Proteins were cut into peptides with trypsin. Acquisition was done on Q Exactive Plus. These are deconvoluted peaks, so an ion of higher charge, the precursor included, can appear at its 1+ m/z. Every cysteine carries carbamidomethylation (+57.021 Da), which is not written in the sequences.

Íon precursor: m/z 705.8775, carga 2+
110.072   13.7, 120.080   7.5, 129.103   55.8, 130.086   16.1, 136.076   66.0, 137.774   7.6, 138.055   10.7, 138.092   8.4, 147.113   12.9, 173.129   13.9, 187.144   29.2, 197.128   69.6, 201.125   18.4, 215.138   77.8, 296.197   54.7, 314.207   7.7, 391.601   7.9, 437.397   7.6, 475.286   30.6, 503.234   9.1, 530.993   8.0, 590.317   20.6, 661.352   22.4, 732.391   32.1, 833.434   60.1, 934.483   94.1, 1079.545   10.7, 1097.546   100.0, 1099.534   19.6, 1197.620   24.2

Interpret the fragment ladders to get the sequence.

For the precursor at m/z 705.8775 in charge state 2+, the neutral mass is 1409.740 Da.

From the C-terminus, the y series, with water plus one proton (19.018) as its origin:
y1 147.113: +128.095 = K
y? 475.286: +328.173 = a gap of unknown composition
y? 590.317: +115.031 = D
y? 661.352: +71.035 = A
y? 732.391: +71.039 = A
y? 833.434: +101.043 = T
y? 934.483: +101.049 = T
y? 1097.546: +163.063 = Y
MH+ - last y ion: 313.20 = a gap of unknown composition

For the b series, read from the N-terminus and start from a proton (1.007):
b2 215.138: +214.131 = a gap that may be L/I + T (this step gives no order)
b3 314.207: +99.069 = V

Sequence with mass gaps: (214.131 Da)VYTTAAD(328.173 Da)K.

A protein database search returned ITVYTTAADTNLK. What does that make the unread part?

- IT: calculated 214.132, observed 214.131
- TNL: calculated 328.175, observed 328.173
Its calculated mass is 1409.740 Da, and the precursor gives 1409.740.

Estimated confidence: high
Assigned peaks: y1 (147.113), y4 (475.286), y5 (590.317), y6 (661.352), y7 (732.391), y8 (833.434), y9 (934.483), y10 (1097.546), b2 (215.138), b3 (314.207), y1-H2O (129.103), y1-NH3 (130.086), y10-H2O (1079.545), b2-H2O (197.128), b3-H2O (296.197), a2 (187.144), internal-TV-CO (173.129), internal-TV (201.125), immonium Y (136.076)